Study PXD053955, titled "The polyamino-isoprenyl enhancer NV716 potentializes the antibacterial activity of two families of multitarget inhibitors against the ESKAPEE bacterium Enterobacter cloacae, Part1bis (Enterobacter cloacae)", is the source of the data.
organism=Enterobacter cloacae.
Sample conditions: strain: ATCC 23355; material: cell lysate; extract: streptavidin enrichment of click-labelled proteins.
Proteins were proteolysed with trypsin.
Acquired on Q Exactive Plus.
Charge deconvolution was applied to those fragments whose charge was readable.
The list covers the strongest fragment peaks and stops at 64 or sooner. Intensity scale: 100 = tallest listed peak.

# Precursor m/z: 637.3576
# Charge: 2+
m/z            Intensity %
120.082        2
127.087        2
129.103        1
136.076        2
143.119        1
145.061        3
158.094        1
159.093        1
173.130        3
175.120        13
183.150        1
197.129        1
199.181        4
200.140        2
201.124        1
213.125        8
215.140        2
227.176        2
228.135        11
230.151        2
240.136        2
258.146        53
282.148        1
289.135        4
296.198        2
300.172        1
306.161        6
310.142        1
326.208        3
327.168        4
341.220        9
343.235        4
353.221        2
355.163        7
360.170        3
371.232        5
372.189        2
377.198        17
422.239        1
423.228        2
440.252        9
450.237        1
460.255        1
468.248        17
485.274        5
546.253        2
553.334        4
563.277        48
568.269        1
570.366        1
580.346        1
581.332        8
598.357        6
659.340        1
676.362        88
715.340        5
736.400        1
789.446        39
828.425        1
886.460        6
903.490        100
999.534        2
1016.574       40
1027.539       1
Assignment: SGLLNILWAMR (0.99)
Modified residues: none
Elemental formula: C58H96N16O14S
Precursor error: -0.5 ppm
Explained intensity: 87%
Backbone bonds with an ion: 9 of 10
Annotated peaks: b2 = 145.061, y1-NH3 = 158.094, Imm-W = 159.093, y1 = 175.120, LL-CO internal = 199.181, LN-CO internal = 200.140, LL internal = 227.176, LN internal = 228.135, a3 = 230.151, b3-H2O = 240.136, b3 = 258.146, y2-NH3 = 289.135, LW internal = 300.172, y2 = 306.161, LLN internal = 341.220, a4 = 343.235, b4-H2O = 353.221, y3-NH3 = 360.170, b4 = 371.232, y3 = 377.198, b5-NH3 = 468.248, b5 = 485.274, y4-NH3 = 546.253, y4 = 563.277, a6 = 570.366, b6-H2O = 580.346, b6-NH3 = 581.332, b6 = 598.357, y5-NH3 = 659.340, y5 = 676.362, y6 = 789.446, y7-NH3 = 886.460, y7 = 903.490, y8 = 1016.574